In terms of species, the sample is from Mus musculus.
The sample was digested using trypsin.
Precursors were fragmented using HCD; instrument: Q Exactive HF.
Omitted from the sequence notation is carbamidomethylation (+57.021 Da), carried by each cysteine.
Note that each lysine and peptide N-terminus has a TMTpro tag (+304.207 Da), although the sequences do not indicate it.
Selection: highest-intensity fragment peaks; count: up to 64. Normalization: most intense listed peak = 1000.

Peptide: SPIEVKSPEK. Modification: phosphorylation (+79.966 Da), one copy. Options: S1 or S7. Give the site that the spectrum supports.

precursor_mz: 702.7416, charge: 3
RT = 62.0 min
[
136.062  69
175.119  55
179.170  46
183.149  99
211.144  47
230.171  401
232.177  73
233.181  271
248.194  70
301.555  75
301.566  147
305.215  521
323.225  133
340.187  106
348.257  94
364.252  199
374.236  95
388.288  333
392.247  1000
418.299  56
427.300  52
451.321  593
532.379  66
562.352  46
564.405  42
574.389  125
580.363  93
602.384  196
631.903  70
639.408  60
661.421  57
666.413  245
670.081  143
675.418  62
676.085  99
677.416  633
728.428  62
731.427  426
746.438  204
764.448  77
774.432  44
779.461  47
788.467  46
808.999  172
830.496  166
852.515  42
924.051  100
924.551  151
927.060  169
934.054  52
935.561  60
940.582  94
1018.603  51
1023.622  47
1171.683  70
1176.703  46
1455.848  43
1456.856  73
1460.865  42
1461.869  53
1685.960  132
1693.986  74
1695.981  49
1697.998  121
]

The modification is on S7: SPIEVKS(ph)PEK. The evidence from b1 at 392.247, b3 at 602.384 and b4 at 731.427 fits S7 and not S1.

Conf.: firm, 99%
Annotated peaks:
- 183.149: int. PI-28
- 211.144: int. PI
- 305.215: whole tag
- 340.187: int. PIE
- 364.252: a1
- 392.247: b1
- 451.321: y1
- 532.379: int. VK
- 562.352: y2-18
- 574.389: a3
- 580.363: y2
- 602.384: b3
- 631.903: b6^2+
- 639.408: y6-98^2+
- 661.421: int. EVK
- 666.413: b7-98^2+
- 670.081: precursor-98^3+
- 677.416: y3
- 731.427: b4
- 746.438: y4-98
- 779.461: b9-98^2+
- 808.999: y9-98^2+
- 830.496: b5